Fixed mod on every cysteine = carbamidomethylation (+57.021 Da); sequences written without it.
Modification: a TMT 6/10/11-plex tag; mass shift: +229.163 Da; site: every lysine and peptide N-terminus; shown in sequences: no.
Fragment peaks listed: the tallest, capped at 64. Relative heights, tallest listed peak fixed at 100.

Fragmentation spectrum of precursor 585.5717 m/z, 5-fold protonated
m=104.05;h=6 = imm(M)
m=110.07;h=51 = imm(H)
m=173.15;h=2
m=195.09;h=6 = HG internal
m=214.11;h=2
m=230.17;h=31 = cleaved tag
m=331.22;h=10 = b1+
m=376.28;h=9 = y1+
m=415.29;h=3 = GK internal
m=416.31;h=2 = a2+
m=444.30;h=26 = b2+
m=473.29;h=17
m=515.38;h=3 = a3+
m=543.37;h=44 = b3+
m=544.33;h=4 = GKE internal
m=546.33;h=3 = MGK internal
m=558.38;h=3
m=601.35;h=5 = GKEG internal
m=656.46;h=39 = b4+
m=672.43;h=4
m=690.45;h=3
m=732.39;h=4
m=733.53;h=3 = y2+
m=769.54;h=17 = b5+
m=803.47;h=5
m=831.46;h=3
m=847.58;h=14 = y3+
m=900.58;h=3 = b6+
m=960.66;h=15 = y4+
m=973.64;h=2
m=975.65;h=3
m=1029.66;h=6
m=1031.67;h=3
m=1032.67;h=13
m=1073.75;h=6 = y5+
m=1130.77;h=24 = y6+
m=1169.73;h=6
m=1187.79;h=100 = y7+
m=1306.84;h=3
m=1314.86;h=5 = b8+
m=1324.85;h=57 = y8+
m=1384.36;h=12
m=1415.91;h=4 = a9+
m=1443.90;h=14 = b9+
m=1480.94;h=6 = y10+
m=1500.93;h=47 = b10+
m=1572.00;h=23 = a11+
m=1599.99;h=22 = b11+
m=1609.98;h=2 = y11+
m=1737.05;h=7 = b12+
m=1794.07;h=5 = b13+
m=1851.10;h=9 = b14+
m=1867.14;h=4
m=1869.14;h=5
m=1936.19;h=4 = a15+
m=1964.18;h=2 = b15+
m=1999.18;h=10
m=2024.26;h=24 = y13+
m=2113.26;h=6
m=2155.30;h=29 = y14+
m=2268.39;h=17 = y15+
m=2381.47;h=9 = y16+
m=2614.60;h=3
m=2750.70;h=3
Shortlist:
1. TLVLLMGKEGVHGGLINKK [very strong]
Modifications: only the fixed ones | Elemental formula: C122[13C]16H239N29[15N]4O32S | Calculated mass: 2922.8228 Da | Backbone bonds with an ion: 17 of 18 | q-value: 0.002 | Source protein: Profilin-1 (PFN1, P07737) | Taxon: Homo sapiens | Neutral mass: 2922.822 Da | Order not fixed by the main ion series: G7-K8

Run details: Organism(s): Homo sapiens. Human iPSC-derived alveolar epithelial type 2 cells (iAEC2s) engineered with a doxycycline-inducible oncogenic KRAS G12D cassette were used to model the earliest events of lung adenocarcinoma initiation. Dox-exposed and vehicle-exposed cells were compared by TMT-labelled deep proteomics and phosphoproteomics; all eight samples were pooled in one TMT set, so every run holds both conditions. Sample conditions: strain: iPSC line with NKX2-1 GFP and SFTPC tdTomato reporters; material: iPSC-derived alveolar epithelial type 2 cells; genotype: doxycycline-inducible KRAS G12D in AAVS1; extract: whole proteome; tmt mix: doxycycline vs vehicle. Digestion: trypsin. The spectra were recorded on Q Exactive HF-X. Fragments with a clear isotope pattern were recalculated as singly charged ions.